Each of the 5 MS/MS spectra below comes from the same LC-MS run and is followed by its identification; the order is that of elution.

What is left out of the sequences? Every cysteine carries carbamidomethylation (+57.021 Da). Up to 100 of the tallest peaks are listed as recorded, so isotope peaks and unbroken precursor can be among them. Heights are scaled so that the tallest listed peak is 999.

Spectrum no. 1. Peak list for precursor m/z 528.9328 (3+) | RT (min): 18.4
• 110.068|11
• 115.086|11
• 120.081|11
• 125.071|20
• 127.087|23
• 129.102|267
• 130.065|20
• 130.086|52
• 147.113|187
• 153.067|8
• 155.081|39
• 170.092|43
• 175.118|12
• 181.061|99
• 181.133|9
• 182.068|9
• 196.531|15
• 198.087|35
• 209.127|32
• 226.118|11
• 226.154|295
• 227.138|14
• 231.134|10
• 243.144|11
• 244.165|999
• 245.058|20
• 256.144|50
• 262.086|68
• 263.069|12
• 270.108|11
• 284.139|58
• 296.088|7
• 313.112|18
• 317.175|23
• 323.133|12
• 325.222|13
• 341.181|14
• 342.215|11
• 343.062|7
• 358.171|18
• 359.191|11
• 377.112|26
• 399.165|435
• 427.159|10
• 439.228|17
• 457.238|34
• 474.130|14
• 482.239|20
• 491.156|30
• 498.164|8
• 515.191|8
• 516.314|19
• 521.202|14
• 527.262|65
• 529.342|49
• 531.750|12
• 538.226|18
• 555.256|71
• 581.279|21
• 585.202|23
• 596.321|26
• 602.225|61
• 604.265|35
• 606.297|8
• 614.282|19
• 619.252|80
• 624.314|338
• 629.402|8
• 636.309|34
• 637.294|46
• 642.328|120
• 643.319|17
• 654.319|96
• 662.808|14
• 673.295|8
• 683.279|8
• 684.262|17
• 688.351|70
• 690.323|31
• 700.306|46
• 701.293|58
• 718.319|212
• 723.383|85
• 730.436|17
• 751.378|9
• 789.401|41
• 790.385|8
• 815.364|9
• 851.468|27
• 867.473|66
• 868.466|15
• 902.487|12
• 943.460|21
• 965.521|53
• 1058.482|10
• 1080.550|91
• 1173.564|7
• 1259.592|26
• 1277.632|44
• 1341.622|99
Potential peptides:
1. NM(ox)DNKVPKPWDPK (confident, 99%)
Modifications: oxidation on M2
Formula: C70H109N19O21S
Error: -0.0 ppm
Protein: Uncharacterized protein (SMACR_07760, A0A8S8ZPT6)
Fragment matches: y(1)-H2O (129.102); y(1)-NH3 (130.086); y(1) (147.113); b(2)-CH4SO (198.087); y(2)-H2O (226.154); y(2)-NH3 (227.138); int. NK (243.144); y(2) (244.165); b(2)-NH3 (245.058); int. PW-CO (256.144); b(2) (262.086); int. M(ox)D (263.069); int. PW (284.139); b(3)-CH4SO (313.112); int. KVP (325.222); y(3)-H2O (341.181); int. NKV (342.215); int. DNK (358.171); y(3) (359.191); b(3) (377.112); int. PWD (399.165); b(4)-CH4SO (427.159); int. DNKV (457.238); b(4)-NH3 (474.130); b(4) (491.156); y(4)-H2O (527.262); b(5)-CH4SO (555.256); b(5)-NH3 (602.225); b(5) (619.252); y(5)-H2O (624.314); y(5) (642.328); b(6)-CH4SO (654.319); b(11)-NH3++ (662.808); a(6) (690.323); b(6)-H2O (700.306); b(6)-NH3 (701.293); b(6) (718.319); b(7)-CH4SO (751.378); b(7) (815.364); y(7) (867.473); b(8) (943.460); b(11)-CH4SO (1277.632); b(11) (1341.622)

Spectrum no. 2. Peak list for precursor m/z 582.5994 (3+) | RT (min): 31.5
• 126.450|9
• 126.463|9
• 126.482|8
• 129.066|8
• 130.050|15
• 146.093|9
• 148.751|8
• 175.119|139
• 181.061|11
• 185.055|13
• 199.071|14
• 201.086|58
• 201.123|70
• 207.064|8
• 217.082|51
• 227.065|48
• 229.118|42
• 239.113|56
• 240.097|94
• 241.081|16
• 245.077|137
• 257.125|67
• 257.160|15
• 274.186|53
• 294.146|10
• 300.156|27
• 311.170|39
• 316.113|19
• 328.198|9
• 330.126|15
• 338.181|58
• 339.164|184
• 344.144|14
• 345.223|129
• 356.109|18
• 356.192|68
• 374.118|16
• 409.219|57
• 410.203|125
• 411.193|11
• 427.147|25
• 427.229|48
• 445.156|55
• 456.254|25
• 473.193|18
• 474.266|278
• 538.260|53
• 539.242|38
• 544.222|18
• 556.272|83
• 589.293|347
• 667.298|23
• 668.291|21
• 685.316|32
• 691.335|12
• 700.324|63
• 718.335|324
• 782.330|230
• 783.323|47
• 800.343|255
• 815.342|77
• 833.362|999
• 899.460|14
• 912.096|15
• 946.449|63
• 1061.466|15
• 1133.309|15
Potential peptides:
1. QQVAEEDIDEDEAVR (confident, 99%)
Modifications: none
Formula: C70H112N20O32
Error: +0.7 ppm
Protein: DUF7721 domain-containing protein (SMACR_00186, A0A8S9A4J2)
Fragment matches: y(1) (175.119); int. AE (201.086); int. DI-CO (201.123); int. ED-CO (217.082); int. ED-H2O (227.065); int. DI (229.118); b(2)-H2O (239.113); b(2)-NH3 (240.097); int. ED (245.077); b(2) (257.125); y(2)-NH3 (257.160); y(2) (274.186); int. VAE (300.156); int. DEA (316.113); a(3) (328.198); b(3)-H2O (338.181); b(3)-NH3 (339.164); int. DID (344.144); y(3) (345.223); int. EED-H2O (356.109); b(3) (356.192); int. EED (374.118); b(4)-H2O (409.219); b(4)-NH3 (410.203); b(4) (427.229); int. AEED (445.156); y(4)-H2O (456.254); y(4) (474.266); b(5)-H2O (538.260); b(5)-NH3 (539.242); b(5) (556.272); y(5) (589.293); b(6)-H2O (667.298); b(6)-NH3 (668.291); b(6) (685.316); y(6)-H2O (700.324); y(6) (718.335); b(7)-H2O (782.330); b(7) (800.343); y(7) (833.362); y(8) (946.449); y(9) (1061.466)

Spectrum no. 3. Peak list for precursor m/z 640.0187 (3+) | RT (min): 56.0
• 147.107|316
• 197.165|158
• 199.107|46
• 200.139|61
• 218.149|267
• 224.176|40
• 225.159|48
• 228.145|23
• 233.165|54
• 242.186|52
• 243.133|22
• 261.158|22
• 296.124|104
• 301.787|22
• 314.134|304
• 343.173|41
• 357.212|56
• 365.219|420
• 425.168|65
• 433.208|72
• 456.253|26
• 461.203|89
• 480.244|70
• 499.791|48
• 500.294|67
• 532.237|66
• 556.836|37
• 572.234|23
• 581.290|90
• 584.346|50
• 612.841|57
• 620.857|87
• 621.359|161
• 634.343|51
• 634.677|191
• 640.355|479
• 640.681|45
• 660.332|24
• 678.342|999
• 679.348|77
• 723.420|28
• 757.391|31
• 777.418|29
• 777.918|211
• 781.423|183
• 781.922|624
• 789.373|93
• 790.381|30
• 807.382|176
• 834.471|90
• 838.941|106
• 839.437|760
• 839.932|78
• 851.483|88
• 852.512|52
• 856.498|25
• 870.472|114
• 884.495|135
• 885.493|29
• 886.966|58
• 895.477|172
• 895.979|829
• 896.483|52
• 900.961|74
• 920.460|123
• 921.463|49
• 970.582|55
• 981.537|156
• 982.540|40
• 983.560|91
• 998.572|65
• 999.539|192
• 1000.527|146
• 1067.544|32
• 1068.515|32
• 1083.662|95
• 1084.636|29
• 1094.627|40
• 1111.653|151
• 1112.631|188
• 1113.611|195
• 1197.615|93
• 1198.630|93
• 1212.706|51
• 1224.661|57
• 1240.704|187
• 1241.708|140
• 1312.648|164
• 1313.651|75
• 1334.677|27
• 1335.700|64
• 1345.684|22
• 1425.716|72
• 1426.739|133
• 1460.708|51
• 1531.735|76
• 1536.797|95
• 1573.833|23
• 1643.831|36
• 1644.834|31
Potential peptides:
1. KLDARPGLFLEPTDFAK (confident, 99%)
Modifications: none
Formula: C89H140N22O25
Error: -0.9 ppm
Protein: Pyruvate carboxylase (SMACR_05967, A0A8S8ZUM7)
Fragment matches: y(2)-H2O (200.139); y(2) (218.149); b(2)-H2O (224.176); b(2)-NH3 (225.159); b(2) (242.186); int. PTD-H2O (296.124); int. PTD (314.134); int. DAR (343.173); b(3) (357.212); y(3) (365.219); int. LDAR (456.253); int. PTDF (461.203); y(4) (480.244); b(9)++ (499.791); int. PTDFA (532.237); y(5) (581.290); b(5) (584.346); b(11)++ (620.857); precursor-NH3+++ (634.343); y(6)-H2O (660.332); y(6) (678.342); y(6) iso1 (679.348); b(14)++ (777.418); y(14)++ (781.423); y(7)-H2O (789.373); y(7)-H2O iso1 (790.381); y(7) (807.382); b(8)-NH3 (834.471); y(15)++ (838.941); y(16)-NH3++ (886.966); y(16)++ (895.477); y(8) (920.460); y(8) iso1 (921.463); a(9) (970.582); b(9)-NH3 (981.537); b(9)-NH3 iso1 (982.540); b(9) (998.572); y(9) (1067.544); a(10) (1083.662); b(10)-NH3 (1094.627); b(10) (1111.653); a(11) (1212.706); b(11) (1240.704); b(11) iso1 (1241.708); y(12) (1334.677); b(14)-NH3 (1536.797)

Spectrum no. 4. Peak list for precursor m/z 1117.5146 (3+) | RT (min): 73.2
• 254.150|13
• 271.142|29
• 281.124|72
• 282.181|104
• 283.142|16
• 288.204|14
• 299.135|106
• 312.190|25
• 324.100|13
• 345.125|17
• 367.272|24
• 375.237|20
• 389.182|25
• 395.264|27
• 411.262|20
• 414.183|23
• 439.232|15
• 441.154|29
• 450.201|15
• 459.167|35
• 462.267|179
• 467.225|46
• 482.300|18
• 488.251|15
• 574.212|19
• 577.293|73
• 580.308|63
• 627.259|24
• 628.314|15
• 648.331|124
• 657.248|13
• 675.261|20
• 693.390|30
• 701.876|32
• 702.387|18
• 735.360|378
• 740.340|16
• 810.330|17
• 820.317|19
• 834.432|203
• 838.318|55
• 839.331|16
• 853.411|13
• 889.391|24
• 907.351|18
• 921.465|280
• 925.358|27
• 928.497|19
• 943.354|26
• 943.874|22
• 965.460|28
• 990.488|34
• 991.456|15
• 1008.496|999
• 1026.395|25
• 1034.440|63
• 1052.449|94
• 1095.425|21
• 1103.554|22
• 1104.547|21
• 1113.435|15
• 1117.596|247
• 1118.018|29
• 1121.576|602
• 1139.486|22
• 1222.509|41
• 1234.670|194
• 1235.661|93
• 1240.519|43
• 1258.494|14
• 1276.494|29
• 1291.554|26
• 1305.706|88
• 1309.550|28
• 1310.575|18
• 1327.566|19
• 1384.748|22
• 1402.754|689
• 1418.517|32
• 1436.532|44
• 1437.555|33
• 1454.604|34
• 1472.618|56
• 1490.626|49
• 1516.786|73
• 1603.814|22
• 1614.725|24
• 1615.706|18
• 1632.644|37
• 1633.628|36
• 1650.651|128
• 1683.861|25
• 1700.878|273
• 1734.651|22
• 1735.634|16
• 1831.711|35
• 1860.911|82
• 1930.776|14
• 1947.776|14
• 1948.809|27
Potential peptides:
1. TLPVGCCTYSTSYCPSNPALISSVSADSSLR (confident, 99%)
Modifications: only the fixed ones
Formula: C140H224N38O51S3
Error: -1.3 ppm
Protein: Peroxin-7 (SMACR_00888, A0A8S8ZPW1)
Fragment matches: int. PVG (254.150); int. PSN-H2O (281.124); int. PAL (282.181); int. NPA (283.142); y(2) (288.204); int. PSN (299.135); b(3) (312.190); int. YC (324.100); int. CPS (345.125); y(3) (375.237); int. PALI (395.264); b(4) (411.262); int. PVGC (414.183); int. CPSN (459.167); y(4) (462.267); int. PSNPA (467.225); int. PALIS (482.300); int. PVGCC (574.212); y(5) (577.293); int. PSNPAL (580.308); b(6) (628.314); y(6) (648.331); int. PVGCCT (675.261); y(14)++ (701.876); y(7) (735.360); y(8) (834.432); b(8) (889.391); y(9) (921.465); y(10)-H2O (990.488); y(10)-NH3 (991.456); y(10) (1008.496); b(9)-H2O (1034.440); b(9) (1052.449); y(11)-H2O (1103.554); y(11)-H2O iso1 (1104.547); y(11) (1121.576); b(10) (1139.486); b(11)-H2O (1222.509); y(12) (1234.670); b(11) (1240.519); y(13) (1305.706); b(12)-H2O (1309.550); b(12) (1327.566); y(14)-H2O (1384.748); y(14) (1402.754); b(13)-H2O (1472.618); b(13) (1490.626); y(15) (1516.786); y(16) (1603.814); b(14)-H2O (1632.644); b(14) (1650.651); y(17)-NH3 (1683.861); y(17) (1700.878); y(18) (1860.911); b(17)-H2O (1930.776); b(17) (1948.809)

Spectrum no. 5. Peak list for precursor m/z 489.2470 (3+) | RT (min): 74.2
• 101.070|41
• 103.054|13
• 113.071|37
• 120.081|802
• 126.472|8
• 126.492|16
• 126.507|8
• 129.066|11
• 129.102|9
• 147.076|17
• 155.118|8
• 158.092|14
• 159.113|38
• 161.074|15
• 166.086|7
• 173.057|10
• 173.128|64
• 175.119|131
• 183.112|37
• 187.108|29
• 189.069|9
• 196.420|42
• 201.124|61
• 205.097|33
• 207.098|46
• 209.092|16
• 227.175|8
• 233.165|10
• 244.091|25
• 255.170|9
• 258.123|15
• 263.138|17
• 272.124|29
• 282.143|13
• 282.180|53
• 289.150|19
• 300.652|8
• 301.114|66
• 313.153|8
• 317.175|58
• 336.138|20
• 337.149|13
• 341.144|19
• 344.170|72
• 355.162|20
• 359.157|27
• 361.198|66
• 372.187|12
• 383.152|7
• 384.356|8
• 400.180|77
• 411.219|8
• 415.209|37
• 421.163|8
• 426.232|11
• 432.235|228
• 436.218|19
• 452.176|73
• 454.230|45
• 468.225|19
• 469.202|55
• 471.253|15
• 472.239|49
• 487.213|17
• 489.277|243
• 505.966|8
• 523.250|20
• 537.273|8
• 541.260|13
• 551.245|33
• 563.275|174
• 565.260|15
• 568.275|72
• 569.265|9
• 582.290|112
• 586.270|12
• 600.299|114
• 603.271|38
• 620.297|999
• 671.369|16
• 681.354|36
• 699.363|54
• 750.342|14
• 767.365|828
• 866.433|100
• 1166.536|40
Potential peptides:
1. LSVGDQVFGMAWR (confident, 99%)
Modifications: none
Formula: C66H100N18O18S
Error: +0.5 ppm
Protein: Enoyl reductase (ER) domain-containing protein (SMACR_00250, A0A8S9A423)
Fragment matches: immonium Q (101.070); immonium F (120.081); y(1)-NH3 (158.092); int. SV-CO (159.113); int. GM-CO (161.074); int. GD (173.057); a(2) (173.128); y(1) (175.119); b(2)-H2O (183.112); int. SV (187.108); int. GM (189.069); b(2) (201.124); int. FG (205.097); int. DQ (244.091); int. AW (258.123); int. VGD (272.124); y(4)++ (282.143); b(3)-H2O (282.180); int. GDQ (301.114); int. FGM (336.138); y(2)-NH3 (344.170); int. SVGD (359.157); y(2) (361.198); int. VGDQ (400.180); y(3)-NH3 (415.209); y(3) (432.235); b(5)-H2O (454.230); b(5) (472.239); y(4) (563.275); b(6)-H2O (582.290); b(6) (600.299); y(5)-NH3 (603.271); y(5) (620.297); a(7) (671.369); b(7)-H2O (681.354); b(7) (699.363); y(6)-NH3 (750.342); y(6) (767.365); y(7) (866.433); y(10) (1166.536)

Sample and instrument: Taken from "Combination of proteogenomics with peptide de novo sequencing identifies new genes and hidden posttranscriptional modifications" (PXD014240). This sample is of Sordaria macrospora origin. Proteolytic enzyme: trypsin.